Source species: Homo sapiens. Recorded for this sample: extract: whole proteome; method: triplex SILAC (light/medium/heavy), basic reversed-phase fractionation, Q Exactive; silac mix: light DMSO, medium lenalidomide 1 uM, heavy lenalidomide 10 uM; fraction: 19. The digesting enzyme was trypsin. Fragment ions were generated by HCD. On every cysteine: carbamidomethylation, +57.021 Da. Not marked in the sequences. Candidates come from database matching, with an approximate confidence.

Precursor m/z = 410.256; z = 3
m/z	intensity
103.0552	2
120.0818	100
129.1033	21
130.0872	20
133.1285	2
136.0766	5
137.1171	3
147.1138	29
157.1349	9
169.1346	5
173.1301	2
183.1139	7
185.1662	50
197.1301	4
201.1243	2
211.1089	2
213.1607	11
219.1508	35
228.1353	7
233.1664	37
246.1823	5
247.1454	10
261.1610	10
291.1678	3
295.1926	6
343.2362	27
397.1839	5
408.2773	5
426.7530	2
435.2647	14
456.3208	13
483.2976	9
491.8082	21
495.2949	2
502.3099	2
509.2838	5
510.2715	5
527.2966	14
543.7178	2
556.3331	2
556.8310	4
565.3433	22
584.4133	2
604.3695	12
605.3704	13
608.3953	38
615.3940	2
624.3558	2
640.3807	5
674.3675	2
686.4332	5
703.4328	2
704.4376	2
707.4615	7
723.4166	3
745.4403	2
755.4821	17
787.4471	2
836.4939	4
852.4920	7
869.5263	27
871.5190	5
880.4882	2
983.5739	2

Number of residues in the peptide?
11 residues.

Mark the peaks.
y1 +K at 147.1138 | y2 +V at 246.1823 | y3 +P at 343.2362 | y4 +L at 456.3208 | y5 +K at 584.4133 | y7 +GN at 755.4821 | y8 +N at 869.5263 | y8^2 at 435.2647 | y9^2 +L at 491.8082 | y10^2 +F at 565.3433 | b2 +VF at 247.1454 | b9 at 983.5739 | y1-H2O at 129.1033 | y1-NH3 at 130.0872 | y8-NH3 at 852.4920 | y8-NH3^2 at 426.7530 | y9-NH3^2 at 483.2976 | y10-NH3^2 at 556.8310 | a2 at 219.1508 | int. PV-CO at 169.1346 | int. PV at 197.1301 | int. LN at 228.1353 | int. FL-CO at 233.1664 | int. FL at 261.1610 | immonium F at 120.0818

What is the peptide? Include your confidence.
VFLNGNKLPVK
Probability correct: 99%

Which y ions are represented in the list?
y1, y2, y3, y4, y5, y7, y8, y9 and y10.

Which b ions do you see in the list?
b2 and b9.

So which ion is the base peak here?
The ion observed at m/z 120.0818 is immonium F. It represents the immonium ion of phenylalanine.

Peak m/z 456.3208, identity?
m/z 456.3208, ion y4, the last 4 residues (LPVK), charge 1+.